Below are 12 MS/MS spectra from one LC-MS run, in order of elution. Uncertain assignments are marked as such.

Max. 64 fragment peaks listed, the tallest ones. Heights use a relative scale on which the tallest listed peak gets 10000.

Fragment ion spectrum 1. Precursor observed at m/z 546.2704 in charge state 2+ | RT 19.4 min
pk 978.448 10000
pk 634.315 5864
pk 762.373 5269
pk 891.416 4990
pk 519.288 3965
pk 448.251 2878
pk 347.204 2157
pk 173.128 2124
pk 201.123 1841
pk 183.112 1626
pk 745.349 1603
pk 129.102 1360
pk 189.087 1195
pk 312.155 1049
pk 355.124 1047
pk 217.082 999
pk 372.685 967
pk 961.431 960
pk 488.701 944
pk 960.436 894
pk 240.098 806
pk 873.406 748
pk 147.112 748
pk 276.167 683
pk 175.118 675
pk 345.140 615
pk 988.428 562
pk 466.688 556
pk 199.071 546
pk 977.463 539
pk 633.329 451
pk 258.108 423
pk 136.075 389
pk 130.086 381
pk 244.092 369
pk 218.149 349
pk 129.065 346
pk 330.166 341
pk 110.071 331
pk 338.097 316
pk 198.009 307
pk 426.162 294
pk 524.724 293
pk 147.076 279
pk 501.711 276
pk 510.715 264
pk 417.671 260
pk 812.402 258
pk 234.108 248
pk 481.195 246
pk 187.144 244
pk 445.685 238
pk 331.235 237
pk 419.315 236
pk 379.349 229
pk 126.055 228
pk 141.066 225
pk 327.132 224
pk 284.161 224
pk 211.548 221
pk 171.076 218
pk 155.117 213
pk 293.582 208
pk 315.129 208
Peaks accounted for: {"y1 +R": 175.12, "y2 +T": 276.17, "y3 +A": 347.20, "y4 +T": 448.25, "y5 +A": 519.29, "y6 +N(+0.98)": 634.32, "y7 +Q": 762.37, "y8 +E": 891.42, "y9 +S": 978.45, "b2 +IS": 201.12, "b3 +E": 330.17, "y7-H2O²⁺": 372.69, "y8-H2O": 873.41, "y9-H2O": 960.44, "b2-H2O": 183.11, "b3-H2O": 312.16, "a2": 173.13, "SE-CO internal": 189.09, "SE-H2O internal": 199.07, "SE internal": 217.08, "EQ-H2O internal": 240.10, "QN(+0.98) internal": 244.09, "EQ internal": 258.11, "QN(+0.98)A internal": 315.13, "SEQ-H2O internal": 327.13, "SEQ internal": 345.14, "y9-H2O 13C": 961.43}
Best hit: ISEQN(+0.98)ATATR [0.95]
Monoisotopic mass: 1090.5255 Da
Source protein: Secretion system C-terminal sorting domain-containing protein (Fjoh_0547, A5FMH8)
Neutral mass: 1090.526 Da
Residues the ladder does not order: none

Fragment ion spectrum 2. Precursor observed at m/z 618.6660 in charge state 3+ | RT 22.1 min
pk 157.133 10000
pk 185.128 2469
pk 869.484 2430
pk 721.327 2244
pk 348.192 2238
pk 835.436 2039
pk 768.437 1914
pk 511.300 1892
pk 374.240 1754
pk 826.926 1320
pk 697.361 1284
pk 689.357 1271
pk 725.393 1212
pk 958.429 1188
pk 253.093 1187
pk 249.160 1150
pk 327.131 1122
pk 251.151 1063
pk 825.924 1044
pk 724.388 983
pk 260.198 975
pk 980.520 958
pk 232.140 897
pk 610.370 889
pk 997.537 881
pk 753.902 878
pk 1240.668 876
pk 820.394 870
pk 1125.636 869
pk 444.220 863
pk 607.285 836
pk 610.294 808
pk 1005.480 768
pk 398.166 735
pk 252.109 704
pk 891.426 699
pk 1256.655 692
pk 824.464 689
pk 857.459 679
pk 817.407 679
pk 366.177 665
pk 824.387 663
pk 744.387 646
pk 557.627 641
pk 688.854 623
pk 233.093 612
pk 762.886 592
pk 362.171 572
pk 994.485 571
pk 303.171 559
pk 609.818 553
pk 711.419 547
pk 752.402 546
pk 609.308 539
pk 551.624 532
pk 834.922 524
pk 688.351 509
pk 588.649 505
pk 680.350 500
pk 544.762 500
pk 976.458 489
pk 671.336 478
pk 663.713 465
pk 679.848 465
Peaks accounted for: {"y2 +LK": 260.20, "y3 +N": 374.24, "y4 +H": 511.30, "y5 +V": 610.37, "y6 +T": 711.42, "y7 +G": 768.44, "y8 +T": 869.48, "y9 +Q": 997.54, "y10 +K": 1125.64, "y11 +D": 1240.67, "y12²⁺ +H(+15.99)": 697.36, "y13²⁺ +L": 753.90, "y14²⁺ +Y": 835.44, "b2 +AI": 185.13, "b3 +Y": 348.19, "b7": 857.46, "y9-NH3": 980.52, "y12-H2O²⁺": 688.35, "y12-NH3²⁺": 688.85, "y14-NH3²⁺": 826.93, "a2": 157.13, "HN internal": 252.11}
Best hit: AIYLH(+15.99)DKQTGTVHNLK [0.75]
Neutral mass: 1852.976 Da

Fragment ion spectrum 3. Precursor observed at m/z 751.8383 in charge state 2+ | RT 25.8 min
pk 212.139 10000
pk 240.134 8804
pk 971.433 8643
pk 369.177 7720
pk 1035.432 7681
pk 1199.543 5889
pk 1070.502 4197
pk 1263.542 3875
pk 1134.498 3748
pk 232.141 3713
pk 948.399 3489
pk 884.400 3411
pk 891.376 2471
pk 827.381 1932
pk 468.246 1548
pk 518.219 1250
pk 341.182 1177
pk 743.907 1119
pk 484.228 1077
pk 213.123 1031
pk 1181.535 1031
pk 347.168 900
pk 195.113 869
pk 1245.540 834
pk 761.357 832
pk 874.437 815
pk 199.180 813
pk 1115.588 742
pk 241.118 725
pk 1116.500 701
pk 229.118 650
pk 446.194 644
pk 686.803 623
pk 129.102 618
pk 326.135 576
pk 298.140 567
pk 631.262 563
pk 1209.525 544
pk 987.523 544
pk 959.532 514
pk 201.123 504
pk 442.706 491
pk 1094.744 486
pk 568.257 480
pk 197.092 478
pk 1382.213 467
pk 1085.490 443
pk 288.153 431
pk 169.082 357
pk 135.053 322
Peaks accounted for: {"y2 +GR": 232.14, "y3 +D": 347.17, "y4 +H": 484.23, "y5 +M(+15.99)": 631.26, "y7 +PY": 891.38, "y7²⁺": 446.19, "y8 +G": 948.40, "y9 +S": 1035.43, "y9²⁺": 518.22, "y10 +V": 1134.50, "y11 +E": 1263.54, "b2 +(+26.02)-NV": 240.13, "b3 +E": 369.18, "b4 +V": 468.25, "y7-CH4SO": 827.38, "y8-CH4SO": 884.40, "y9-CH4SO": 971.43, "y10-CH4SO": 1070.50, "y10-H2O": 1116.50, "y11-CH4SO": 1199.54, "y11-H2O": 1245.54, "a2": 212.14, "a3": 341.18, "VE-CO internal": 201.12, "VE internal": 229.12}
Best hit: (+26.02)-NVEVSGPYM(+15.99)HDGR [0.85]
Monoisotopic mass: 1501.6620 Da
Source protein: Cytochrome-c peroxidase (Fjoh_5007, A5F9V9)
Neutral mass: 1501.662 Da
Residues the ladder does not order: N1-V2, P7-Y8, G12-R13

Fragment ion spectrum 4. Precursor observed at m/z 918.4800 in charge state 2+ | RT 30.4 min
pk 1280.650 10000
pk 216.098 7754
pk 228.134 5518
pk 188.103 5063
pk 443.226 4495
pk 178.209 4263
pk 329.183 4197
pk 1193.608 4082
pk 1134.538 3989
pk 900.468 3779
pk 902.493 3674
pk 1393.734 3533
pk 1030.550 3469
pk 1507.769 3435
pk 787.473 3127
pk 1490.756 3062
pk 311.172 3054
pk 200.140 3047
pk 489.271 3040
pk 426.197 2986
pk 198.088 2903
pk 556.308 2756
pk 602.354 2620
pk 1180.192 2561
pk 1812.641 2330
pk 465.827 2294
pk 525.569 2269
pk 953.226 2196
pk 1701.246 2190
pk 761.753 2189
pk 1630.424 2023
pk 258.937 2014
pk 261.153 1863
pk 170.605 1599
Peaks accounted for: {"y4": 489.27, "y5 +I": 602.35, "y6 +K(+57.02)": 787.47, "y7 +D": 902.49, "y8 +Q": 1030.55, "y9 +Y": 1193.61, "y10 +S": 1280.65, "y11 +L": 1393.73, "y12 +N": 1507.77, "b2 +NT": 216.10, "b3 +L": 329.18, "b4 +N": 443.23, "b5 +L": 556.31, "y12-NH3": 1490.76, "b2-H2O": 198.09, "b3-H2O": 311.17, "b4-NH3": 426.20, "a2": 188.10, "LN-CO internal": 200.14, "LN internal": 228.13}
Best hit: NTLNLSYQDK(+57.02)IDNIK [0.75]
Neutral mass: 1834.945 Da

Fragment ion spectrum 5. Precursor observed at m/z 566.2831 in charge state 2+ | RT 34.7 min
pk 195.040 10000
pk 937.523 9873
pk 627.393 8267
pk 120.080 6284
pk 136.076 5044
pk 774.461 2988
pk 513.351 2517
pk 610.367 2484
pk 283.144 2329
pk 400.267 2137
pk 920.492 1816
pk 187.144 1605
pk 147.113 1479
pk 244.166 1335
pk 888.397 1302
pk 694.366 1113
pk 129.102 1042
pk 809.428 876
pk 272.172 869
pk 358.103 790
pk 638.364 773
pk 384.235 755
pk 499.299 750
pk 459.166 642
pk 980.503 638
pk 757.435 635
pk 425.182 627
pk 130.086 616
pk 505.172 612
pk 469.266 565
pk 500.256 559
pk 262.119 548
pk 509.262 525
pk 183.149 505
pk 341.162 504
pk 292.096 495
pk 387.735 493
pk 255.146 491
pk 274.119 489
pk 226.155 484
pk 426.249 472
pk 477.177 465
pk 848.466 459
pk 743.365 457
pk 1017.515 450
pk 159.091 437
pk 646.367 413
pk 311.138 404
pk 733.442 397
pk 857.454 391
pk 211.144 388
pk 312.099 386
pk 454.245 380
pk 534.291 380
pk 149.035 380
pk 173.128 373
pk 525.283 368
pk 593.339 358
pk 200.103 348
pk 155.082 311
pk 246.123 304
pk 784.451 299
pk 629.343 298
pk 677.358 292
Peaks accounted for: {"y1 +K": 147.11, "y2 +P": 244.17, "y3 +R": 400.27, "y4 +I": 513.35, "y5 +N": 627.39, "y6 +F": 774.46, "y6²⁺": 387.74, "y7 +Y": 937.52, "y7²⁺": 469.27, "b2 +GD(+21.98)": 195.04, "b3 +Y": 358.10, "b4 +F": 505.17, "b7 +NIR": 888.40, "y1-H2O": 129.10, "y1-NH3": 130.09, "y2-H2O": 226.16, "y5-NH3": 610.37, "y6-NH3": 757.44, "y7-NH3": 920.49, "a4": 477.18, "FN internal": 262.12, "YF-CO internal": 283.14, "YF internal": 311.14, "NIR internal": 384.24, "YFN internal": 425.18, "imm(F)": 120.08, "imm(Y)": 136.08}
Best hit: GDYFNIRPK + a sodium ion in place of a proton (+21.982 Da) (site open) [0.90]
Source protein: Hypothetical lipoprotein (Fjoh_1874, A5FIR7)
Neutral mass: 1130.552 Da

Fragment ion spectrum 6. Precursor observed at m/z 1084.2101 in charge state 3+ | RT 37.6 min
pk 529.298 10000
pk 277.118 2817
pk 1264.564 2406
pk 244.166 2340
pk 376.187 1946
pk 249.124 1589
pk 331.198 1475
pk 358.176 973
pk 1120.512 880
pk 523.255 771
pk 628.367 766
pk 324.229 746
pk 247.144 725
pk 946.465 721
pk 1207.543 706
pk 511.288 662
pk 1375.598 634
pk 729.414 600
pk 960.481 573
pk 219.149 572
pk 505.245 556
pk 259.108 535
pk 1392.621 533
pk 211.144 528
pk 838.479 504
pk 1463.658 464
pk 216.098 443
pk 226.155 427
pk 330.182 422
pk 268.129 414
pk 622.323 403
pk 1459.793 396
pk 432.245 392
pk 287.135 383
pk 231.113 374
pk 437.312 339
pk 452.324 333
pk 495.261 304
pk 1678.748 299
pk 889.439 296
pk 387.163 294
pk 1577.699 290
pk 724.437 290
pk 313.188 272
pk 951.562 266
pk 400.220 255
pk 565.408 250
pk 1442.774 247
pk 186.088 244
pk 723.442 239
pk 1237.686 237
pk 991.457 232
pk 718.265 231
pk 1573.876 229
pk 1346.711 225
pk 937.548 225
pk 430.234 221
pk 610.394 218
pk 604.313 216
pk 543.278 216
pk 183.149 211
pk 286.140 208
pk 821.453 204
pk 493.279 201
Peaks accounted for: {"y2 +PK": 244.17, "y3 +S": 331.20, "y4 +T": 432.25, "y5 +P": 529.30, "y6 +V": 628.37, "y7 +T": 729.41, "y8 +C(+57.02)": 889.44, "y9 +G": 946.47, "y10 +C(+71.04)": 1120.51, "y11 +S": 1207.54, "y12 +G": 1264.56, "y13 +Q": 1392.62, "y14 +A": 1463.66, "y15 +N": 1577.70, "y16 +T": 1678.75, "b2 +EF": 277.12, "b3 +V": 376.19, "b4 +F": 523.26, "b5 +V": 622.32, "b12": 1346.71, "b13 +I": 1459.79, "y2-H2O": 226.16, "y3-H2O": 313.19, "y5-H2O": 511.29, "y13-NH3": 1375.60, "b2-H2O": 259.11, "b3-H2O": 358.18, "b4-H2O": 505.25, "b5-H2O": 604.31, "b9-NH3": 991.46, "b13-NH3": 1442.77, "a2": 249.12, "a4": 495.26, "PL-CO internal": 183.15, "NA internal": 186.09, "PL internal": 211.14, "TN internal": 216.10, "FV-CO internal": 219.15, "FV internal": 247.14, "PTS-H2O internal": 268.13, "PTS internal": 286.14, "TNA internal": 287.14, "PLI internal": 324.23, "NNGT internal": 387.16, "ITNA internal": 400.22, "PLII internal": 437.31, "KPLI internal": 452.32, "FVFV internal": 493.28}
Best hit: EFVFVNNGTKPLIITNAQGSC(+71.04)GC(+57.02)TVPTSPK [0.90]
Monoisotopic mass: 3249.6162 Da
Source protein: DUF1573 domain-containing protein (Fjoh_1722, A5FJ62)
Neutral mass: 3249.608 Da
Residues the ladder does not order: E1-F2, N6-L12, P29-K30

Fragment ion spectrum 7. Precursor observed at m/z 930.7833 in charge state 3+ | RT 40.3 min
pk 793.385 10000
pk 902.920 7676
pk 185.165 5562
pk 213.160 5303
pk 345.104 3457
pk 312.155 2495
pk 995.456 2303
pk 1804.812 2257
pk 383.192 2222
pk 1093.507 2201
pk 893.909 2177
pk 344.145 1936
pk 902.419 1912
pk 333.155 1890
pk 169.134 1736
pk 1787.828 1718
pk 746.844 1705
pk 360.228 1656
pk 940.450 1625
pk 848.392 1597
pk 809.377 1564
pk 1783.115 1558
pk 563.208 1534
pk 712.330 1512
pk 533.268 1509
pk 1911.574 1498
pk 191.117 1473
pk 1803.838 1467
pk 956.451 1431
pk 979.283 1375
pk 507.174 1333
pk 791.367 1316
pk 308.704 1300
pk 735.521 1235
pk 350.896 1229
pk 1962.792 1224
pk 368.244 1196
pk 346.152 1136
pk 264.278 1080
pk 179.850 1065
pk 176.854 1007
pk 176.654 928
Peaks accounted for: {"y5": 533.27, "y7 +PY": 793.39, "y8 +F": 940.45, "y9 +H(+15.99)": 1093.51, "y13²⁺": 746.84, "y16 +PVD": 1803.84, "y16²⁺": 902.42, "b2 +LV": 213.16, "b3 +F": 360.23, "y16-NH3²⁺": 893.91, "a2": 185.17, "PVD internal": 312.16, "FAN internal": 333.16, "DDL internal": 344.15, "NDD internal": 345.10, "PVDA internal": 383.19}
Best hit: LVFANDDLVPVDAVNDH(+15.99)FPYNQGSK [0.30] or LVFANDDLVPVDAVNDHFP(+15.99)YNQGSK [0.05]
These differ only in where the modification sits.
Neutral mass: 2789.328 Da

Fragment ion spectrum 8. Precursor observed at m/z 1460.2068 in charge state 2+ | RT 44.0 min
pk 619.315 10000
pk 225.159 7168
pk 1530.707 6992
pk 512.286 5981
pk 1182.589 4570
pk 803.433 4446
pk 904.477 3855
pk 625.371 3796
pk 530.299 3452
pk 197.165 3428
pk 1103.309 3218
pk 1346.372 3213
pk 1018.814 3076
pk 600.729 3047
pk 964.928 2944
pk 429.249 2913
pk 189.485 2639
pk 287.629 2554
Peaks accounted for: {"y6": 619.32, "y8 +AI": 803.43, "y9 +T": 904.48, "y14": 1530.71, "b2 +(+26.02)-VV": 225.16, "b4 +FG": 429.25, "b5 +T": 530.30, "b5-H2O": 512.29, "b6-H2O": 625.37, "a2": 197.17}
Best hit: (+26.02)-VVFGTINNTSTGTAGYENYTAISTNAAR [0.40]
Neutral mass: 2918.399 Da

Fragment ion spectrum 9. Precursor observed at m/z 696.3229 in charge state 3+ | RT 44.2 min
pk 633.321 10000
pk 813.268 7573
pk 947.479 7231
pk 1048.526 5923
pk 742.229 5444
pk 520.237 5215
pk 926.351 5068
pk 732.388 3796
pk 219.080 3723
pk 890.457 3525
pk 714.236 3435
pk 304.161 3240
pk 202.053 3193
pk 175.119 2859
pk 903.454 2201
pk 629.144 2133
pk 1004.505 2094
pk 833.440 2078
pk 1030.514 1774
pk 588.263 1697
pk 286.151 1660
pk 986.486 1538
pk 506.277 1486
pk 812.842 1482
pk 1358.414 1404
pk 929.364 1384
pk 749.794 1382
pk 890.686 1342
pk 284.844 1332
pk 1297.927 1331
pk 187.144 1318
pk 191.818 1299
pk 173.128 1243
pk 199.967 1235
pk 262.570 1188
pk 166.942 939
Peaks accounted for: {"y1 +R": 175.12, "y2 +E": 304.16, "y4 +SE": 520.24, "y5 +I": 633.32, "y6 +V": 732.39, "y7 +T": 833.44, "y8 +G": 890.46, "y9 +G": 947.48, "y10 +T": 1048.53, "b2 +AM(+15.99)": 219.08, "b5 +LE(+52.91)D": 629.14, "b6 +I": 742.23, "b7 +A": 813.27, "b8 +I": 926.35, "y2-H2O": 286.15, "y10-H2O": 1030.51, "a6": 714.24}
Best hit: AM(+15.99)LEDIAILTGGTVISEER, carrying an iron(III) ion in place of three protons (+52.911 Da) at an undetermined site [0.90]
Source protein: Chaperonin GroEL (groEL, A5FIV1)
Neutral mass: 2085.947 Da

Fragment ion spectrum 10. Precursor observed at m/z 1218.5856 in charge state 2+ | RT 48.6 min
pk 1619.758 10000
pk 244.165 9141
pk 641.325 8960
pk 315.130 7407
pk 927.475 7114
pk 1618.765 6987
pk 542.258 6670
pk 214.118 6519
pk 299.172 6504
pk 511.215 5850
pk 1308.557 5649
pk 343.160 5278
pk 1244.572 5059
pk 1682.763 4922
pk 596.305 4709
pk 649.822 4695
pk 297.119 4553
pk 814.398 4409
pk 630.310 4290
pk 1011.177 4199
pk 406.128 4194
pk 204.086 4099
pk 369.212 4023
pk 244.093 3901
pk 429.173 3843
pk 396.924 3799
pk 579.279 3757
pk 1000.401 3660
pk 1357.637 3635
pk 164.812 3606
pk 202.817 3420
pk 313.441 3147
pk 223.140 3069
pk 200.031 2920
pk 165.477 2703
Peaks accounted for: no assignments
Best hit: unassigned
Neutral mass: 2435.157 Da

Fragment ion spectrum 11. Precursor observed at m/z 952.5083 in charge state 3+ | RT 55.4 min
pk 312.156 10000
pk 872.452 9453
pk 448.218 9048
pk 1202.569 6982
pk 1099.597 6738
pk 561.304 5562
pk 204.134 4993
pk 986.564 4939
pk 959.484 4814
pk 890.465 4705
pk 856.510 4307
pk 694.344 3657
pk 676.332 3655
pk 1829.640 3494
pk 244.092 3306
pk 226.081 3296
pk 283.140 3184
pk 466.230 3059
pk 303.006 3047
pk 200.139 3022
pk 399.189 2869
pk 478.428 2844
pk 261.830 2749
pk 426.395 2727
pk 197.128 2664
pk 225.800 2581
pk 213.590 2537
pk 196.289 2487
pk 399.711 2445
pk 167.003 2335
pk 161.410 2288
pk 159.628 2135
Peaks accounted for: {"y2 +GK": 204.13, "y4 +FN(-17.03)": 448.22, "y5 +I": 561.30, "y6 +D": 676.33, "y8 +PV": 872.45, "y9 +S": 959.48, "y11 +NE": 1202.57, "b8": 856.51, "b10 +EN": 1099.60, "y3-H2O": 283.14, "PV internal": 197.13, "EN-H2O internal": 226.08, "EN internal": 244.09, "PVD internal": 312.16, "SPVD internal": 399.19}
Best hit: KLSALETIENLTNLLNESPVDIFN(-17.03)GK [0.40]
Neutral mass: 2854.503 Da

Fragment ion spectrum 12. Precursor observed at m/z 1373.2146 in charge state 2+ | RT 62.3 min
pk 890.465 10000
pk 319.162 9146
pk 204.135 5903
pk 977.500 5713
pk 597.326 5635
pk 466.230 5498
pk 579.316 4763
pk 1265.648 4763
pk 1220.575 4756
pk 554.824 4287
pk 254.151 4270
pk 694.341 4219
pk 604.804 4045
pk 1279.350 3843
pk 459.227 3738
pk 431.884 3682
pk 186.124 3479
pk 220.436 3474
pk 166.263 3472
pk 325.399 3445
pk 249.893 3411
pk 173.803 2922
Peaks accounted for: {"y2 +GK": 204.14, "y3 +N(+0.98)": 319.16, "y4 +F": 466.23, "y5 +I": 579.32, "y6 +D": 694.34, "y8 +PV": 890.47, "y9 +S": 977.50, "y11 +NE": 1220.58, "y2-H2O": 186.12, "b3-H2O": 254.15, "b6-H2O": 597.33}
Best hit: LSALETIENLTNLLNESPVDIFN(+0.98)GK [0.90]
Monoisotopic mass: 2744.4120 Da
Source protein: Hypothetical lipoprotein (Fjoh_1698, A5FJ83)
Neutral mass: 2744.415 Da
Residues the ladder does not order: L1-L14, N15-E16, P18-V19, G24-K25

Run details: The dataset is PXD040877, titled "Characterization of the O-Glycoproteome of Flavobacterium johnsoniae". Sample origin: Flavobacterium johnsoniae UW101. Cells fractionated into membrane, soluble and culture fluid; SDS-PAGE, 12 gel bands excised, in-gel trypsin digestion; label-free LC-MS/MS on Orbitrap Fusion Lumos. Conditions of this sample: strain: UW101; extract: SDS-PAGE gel bands, trypsin digest. The digesting enzyme was trypsin. MS used: Orbitrap Fusion Lumos.